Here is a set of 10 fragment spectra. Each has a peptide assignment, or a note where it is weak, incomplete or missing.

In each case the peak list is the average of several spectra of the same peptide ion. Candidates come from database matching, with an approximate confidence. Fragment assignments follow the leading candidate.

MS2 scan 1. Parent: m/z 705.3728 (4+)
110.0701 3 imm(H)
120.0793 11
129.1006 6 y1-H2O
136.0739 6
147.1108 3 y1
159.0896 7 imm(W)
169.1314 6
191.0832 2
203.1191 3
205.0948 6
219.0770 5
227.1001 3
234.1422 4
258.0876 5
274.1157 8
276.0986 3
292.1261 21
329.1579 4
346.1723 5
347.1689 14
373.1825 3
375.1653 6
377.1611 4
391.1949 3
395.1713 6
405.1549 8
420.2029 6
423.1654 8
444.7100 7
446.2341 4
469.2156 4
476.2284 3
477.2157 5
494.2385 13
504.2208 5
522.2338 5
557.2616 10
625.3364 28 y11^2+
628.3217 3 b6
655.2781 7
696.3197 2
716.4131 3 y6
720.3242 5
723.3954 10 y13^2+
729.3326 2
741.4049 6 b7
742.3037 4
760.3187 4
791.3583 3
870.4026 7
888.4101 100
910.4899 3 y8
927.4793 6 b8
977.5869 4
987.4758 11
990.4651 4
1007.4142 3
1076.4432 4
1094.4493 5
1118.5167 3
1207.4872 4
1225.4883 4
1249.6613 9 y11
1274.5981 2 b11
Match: LKAEEGIWMTDVPVPELGHN[+0.9840]DLLIK
Confidence: probable
Competing matches: none close

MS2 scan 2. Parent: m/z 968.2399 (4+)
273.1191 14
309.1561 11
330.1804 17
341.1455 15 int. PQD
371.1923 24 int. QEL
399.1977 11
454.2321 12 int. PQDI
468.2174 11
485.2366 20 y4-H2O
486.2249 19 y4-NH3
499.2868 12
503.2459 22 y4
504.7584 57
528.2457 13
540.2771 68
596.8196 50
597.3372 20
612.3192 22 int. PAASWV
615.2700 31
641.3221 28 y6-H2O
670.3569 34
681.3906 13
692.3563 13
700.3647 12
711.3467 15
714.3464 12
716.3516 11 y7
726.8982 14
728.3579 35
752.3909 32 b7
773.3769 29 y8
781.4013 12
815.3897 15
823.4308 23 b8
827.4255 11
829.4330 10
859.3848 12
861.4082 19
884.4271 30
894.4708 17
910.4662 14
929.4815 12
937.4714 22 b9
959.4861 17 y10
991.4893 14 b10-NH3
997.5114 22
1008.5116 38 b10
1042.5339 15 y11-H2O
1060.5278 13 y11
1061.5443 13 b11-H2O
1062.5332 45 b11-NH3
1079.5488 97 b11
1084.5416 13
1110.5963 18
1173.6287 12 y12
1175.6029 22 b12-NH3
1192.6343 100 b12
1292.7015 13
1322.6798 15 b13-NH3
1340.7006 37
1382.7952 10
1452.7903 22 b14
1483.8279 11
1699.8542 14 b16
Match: LGQPQDIANAALFLC[+57.0215]SPAASWVSGQ[+0.9840]ILTVSGGGVQELN
Confidence: probable
Competing matches: none close

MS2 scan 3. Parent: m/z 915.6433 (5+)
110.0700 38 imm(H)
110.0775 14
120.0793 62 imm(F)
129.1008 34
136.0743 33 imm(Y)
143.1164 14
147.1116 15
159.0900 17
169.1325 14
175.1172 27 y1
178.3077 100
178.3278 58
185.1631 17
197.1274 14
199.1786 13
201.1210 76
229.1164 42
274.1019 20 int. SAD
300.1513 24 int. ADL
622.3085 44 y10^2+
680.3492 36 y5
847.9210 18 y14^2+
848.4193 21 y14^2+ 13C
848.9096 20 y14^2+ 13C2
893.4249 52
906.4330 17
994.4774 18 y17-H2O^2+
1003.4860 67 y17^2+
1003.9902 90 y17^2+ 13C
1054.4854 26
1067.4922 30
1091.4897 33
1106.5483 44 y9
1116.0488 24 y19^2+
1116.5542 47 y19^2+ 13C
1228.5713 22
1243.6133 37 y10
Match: LAC[+57.0215]LGFSADLVMQSFC[+57.0215]HTAAYPKPVDVNTHHTLPDFIMNR
Confidence: uncertain
Competing matches: none close

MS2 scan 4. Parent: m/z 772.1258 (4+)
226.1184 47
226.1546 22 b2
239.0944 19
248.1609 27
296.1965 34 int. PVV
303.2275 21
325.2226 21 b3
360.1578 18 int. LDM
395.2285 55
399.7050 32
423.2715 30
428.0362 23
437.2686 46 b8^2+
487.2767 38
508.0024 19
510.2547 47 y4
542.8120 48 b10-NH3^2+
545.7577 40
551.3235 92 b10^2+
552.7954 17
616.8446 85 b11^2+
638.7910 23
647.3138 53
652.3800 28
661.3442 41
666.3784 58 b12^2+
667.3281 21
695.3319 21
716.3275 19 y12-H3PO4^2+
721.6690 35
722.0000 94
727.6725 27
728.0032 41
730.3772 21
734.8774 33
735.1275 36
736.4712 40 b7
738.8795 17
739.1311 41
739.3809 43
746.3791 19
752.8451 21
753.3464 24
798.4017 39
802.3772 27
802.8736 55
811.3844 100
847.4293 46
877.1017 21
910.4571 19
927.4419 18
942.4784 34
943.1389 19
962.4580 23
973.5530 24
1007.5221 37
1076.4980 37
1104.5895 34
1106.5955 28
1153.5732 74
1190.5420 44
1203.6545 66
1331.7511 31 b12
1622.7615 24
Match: KPVVLQAHLDMVPQKNNDT[+79.9663]VH[+15.9949]DFTKD
Confidence: favoured
Competing matches: KPVVLQAHLDM[+15.9949]VPQKNNDT[+79.9663]VHDFTKD [outside chance]; KPVVLQAHLDMVP[+15.9949]QKNNDT[+79.9663]VHDFTKD [outside chance]
The doubt is over which residue is modified.

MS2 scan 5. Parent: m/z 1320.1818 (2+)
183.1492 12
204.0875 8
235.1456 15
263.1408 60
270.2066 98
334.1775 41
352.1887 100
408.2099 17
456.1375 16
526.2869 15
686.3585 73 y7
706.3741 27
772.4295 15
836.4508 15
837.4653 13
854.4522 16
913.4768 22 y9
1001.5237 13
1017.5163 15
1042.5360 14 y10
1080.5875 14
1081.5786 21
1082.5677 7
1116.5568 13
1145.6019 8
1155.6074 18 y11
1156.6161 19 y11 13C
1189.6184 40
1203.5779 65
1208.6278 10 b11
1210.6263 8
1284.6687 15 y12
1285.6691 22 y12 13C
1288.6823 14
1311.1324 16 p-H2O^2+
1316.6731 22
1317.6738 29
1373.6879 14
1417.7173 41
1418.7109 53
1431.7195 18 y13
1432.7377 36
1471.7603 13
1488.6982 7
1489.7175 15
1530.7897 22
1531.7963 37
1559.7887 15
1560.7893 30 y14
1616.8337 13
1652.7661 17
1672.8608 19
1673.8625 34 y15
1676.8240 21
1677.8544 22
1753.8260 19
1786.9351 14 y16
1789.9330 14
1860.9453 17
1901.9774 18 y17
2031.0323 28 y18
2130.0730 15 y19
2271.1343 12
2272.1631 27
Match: LEGPIVEDILQ[+0.9840]FELENLPGQSAAR
Confidence: favoured
Competing matches: LEGPIVEDILQFELEN[+0.9840]LPGQSAAR [outside chance]
The doubt is over which residue is modified.

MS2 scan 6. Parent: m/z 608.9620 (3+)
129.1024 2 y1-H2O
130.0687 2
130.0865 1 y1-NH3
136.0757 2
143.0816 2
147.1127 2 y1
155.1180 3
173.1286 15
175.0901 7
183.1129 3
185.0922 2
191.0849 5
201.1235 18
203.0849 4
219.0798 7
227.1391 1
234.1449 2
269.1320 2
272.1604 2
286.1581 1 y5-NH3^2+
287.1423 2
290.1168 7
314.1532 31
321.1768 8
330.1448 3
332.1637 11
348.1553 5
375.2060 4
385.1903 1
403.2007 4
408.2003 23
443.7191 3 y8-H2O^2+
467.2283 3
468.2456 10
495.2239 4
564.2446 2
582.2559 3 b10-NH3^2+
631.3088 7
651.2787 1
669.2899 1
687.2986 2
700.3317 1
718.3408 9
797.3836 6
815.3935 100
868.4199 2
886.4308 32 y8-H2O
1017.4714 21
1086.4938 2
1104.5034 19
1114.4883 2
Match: KPQFVS[+79.9663]PGQMGNIVDK
Confidence: uncertain
Competing matches: none close

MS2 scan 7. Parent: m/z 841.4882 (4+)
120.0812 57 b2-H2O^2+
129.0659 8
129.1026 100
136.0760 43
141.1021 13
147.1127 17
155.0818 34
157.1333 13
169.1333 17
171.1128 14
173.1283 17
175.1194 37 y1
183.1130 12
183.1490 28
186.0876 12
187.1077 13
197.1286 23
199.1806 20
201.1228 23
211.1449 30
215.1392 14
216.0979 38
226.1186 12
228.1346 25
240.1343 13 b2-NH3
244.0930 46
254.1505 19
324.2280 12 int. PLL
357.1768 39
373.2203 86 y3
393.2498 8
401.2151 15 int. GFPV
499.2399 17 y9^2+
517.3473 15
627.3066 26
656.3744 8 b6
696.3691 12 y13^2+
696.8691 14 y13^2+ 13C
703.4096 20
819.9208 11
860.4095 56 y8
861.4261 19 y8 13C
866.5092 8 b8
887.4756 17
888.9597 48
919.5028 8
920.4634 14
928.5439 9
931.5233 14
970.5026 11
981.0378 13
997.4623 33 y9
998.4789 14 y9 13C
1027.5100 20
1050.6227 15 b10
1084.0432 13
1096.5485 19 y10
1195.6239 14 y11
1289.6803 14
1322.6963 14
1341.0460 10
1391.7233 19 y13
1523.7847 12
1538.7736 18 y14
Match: KQANLTPLLAILLHKLGFPVVVHGVSEDPTR
Confidence: probable
Competing matches: none close

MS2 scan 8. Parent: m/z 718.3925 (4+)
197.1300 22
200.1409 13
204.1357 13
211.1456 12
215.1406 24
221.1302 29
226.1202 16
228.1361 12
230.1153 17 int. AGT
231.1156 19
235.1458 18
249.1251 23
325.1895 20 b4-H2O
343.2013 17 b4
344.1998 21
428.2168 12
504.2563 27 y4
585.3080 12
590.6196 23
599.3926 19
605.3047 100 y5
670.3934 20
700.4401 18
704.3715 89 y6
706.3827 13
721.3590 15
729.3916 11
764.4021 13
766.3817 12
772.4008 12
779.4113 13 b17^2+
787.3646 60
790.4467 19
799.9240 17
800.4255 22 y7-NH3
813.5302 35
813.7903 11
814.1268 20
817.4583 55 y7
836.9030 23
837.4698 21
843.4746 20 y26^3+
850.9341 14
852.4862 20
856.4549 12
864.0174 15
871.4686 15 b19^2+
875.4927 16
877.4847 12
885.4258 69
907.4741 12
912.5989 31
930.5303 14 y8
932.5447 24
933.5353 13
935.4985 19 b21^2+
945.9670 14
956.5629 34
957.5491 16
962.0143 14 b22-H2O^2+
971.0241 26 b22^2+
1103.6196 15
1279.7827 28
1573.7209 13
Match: LAGTPIGPNDTAIAGHAIAAGAILVTNNTR
Confidence: probable
Competing matches: none close

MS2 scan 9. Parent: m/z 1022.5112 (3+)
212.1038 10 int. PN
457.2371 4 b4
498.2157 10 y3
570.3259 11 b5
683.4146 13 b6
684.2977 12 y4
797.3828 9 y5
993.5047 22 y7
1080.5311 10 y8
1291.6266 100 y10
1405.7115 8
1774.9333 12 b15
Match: KQEAILTWGN[+0.9840]YQDLLPNSPVLWC[+57.0215]YR
Confidence: probable
Competing matches: none close

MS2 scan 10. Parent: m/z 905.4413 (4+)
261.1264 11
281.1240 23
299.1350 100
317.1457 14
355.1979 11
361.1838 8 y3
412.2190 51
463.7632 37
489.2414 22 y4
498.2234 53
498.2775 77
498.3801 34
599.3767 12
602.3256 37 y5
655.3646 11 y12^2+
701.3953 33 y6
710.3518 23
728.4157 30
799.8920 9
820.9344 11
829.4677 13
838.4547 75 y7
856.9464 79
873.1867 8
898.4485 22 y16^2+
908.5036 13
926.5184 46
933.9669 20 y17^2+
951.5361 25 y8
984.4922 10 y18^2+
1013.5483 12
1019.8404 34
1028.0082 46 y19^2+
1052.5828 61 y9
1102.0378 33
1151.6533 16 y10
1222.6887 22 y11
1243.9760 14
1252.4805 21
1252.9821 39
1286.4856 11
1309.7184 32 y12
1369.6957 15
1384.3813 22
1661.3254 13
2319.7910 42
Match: KN[+0.9840]TTIPTKH[+79.9663]SQ[+0.9840]VFSTAEDNQSAVTIHVLQGER
Confidence: uncertain
Competing matches: KN[+0.9840]TTIPTKH[+79.9663]SQVFSTAEDN[+0.9840]QSAVTIHVLQGER [outside chance]
The doubt is over which residue is modified.

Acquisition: The analysed material came from Escherichia coli. Peptides were fragmented with HCD.